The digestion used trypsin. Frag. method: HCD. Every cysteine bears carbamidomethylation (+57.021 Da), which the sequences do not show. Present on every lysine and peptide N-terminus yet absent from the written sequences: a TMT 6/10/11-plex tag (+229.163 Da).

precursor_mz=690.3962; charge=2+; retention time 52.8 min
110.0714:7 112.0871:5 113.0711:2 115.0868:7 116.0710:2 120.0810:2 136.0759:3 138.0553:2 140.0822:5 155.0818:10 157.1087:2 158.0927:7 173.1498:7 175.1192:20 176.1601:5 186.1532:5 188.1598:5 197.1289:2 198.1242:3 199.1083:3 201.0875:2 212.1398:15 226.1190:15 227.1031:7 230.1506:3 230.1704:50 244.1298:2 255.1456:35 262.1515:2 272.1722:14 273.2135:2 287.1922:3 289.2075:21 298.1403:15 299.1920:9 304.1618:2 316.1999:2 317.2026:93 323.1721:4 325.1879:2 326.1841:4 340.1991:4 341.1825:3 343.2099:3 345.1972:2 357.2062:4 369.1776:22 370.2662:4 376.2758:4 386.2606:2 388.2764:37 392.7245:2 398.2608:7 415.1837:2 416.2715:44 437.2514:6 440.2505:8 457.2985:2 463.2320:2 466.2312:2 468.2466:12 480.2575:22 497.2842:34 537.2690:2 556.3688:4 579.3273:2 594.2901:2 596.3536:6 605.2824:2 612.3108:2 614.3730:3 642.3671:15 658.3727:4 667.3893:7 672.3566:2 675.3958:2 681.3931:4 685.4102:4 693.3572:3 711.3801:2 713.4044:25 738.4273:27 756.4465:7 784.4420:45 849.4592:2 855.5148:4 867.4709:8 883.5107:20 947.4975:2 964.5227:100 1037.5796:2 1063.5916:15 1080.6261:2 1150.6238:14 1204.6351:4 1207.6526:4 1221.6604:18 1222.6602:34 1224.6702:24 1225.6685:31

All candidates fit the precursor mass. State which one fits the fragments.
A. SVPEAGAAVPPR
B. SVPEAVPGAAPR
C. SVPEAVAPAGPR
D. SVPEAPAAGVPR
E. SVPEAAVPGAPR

E
b and y ions matched: 11 for A, 13 for B, 13 for C, 11 for D and 17 for E.

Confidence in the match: 99%
Labelled peaks: 112.09: Imm-R-NH3, 155.08: internal PG, 157.11: y1-H2O, 158.09: y1-NH3, 175.12: y1, 197.13: internal VP, 199.11: internal PE-CO, 201.09: internal EA, 226.12: internal PGA, 227.10: internal PE, 230.17: intact tag, 255.15: y2-NH3, 272.17: y2, 289.21: a1, 298.14: internal PEA, 317.20: b1, 323.17: internal PGAP, 325.19: internal AVPG, 326.18: y3-NH3, 343.21: y3, 369.18: internal PEAA, 388.28: a2, 398.26: b2-H2O, 416.27: b2, 468.25: internal PEAAV, 480.26: y5-NH3, 497.28: y5, 579.33: y6-NH3, 596.35: y6, 614.37: a4, 642.37: b4, 667.39: y7, 681.39: prec-H2O++, 685.41: a5, 713.40: b5, 738.43: y8, 756.45: a6, 784.44: b6, 849.46: y9-H2O, 855.51: a7, 867.47: y9, 883.51: b7, 947.50: y10-NH3, 964.52: y10, 1037.58: b9, 1063.59: y11